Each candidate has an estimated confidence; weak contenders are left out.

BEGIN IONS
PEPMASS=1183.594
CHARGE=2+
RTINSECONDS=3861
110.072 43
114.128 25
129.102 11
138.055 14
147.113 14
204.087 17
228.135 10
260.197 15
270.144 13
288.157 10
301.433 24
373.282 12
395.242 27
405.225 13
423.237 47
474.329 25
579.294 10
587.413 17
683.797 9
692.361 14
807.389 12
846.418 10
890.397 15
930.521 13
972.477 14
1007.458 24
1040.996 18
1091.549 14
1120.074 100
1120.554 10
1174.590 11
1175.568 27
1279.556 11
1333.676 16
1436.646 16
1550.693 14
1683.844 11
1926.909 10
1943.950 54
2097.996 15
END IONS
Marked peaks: [(147.113, "y1 +K"), (260.197, "y2 +L"), (373.282, "y3 +L"), (474.329, "y4 +T"), (587.413, "y5 +I"), (930.521, "y8 +NND"), (1683.844, "y14"), (1943.950, "y16 +PY"), (972.477, "y16(2+)"), (1040.996, "y17(2+) +H"), (1091.549, "y18(2+) +T"), (423.237, "b4"), (846.418, "b7 +PYY"), (1175.568, "b10 +NSQ"), (1436.646, "b12 +NF"), (1550.693, "b13 +N"), (890.397, "b15(2+) +ND"), (129.102, "y1-H2O"), (1926.909, "y16-NH3"), (405.225, "b4-H2O"), (395.242, "a4"), (1174.590, "precursor-H2O(2+)"), (110.072, "H immonium")]
Ranked matches:
#1 AITHPYYNSQNFNNDITLLK: 99%
Modified residues: none
Explained intensity: 57%
Backbone bonds with an ion: 13 of 19
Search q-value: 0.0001
From protein: chymotrypsin (ctrl, Q66HW9)
Organism: Danio rerio
Order not shown by the fragments: A1-I2, P5-Y6, N8-Q10, N11-F12, N14-D15

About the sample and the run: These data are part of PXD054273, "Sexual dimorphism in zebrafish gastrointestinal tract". The material is from Danio rerio. Sample details: material: gastrointestinal tract. The digest was prepared with trypsin. The instrument was Q Exactive HF, and the fragmentation method was HCD.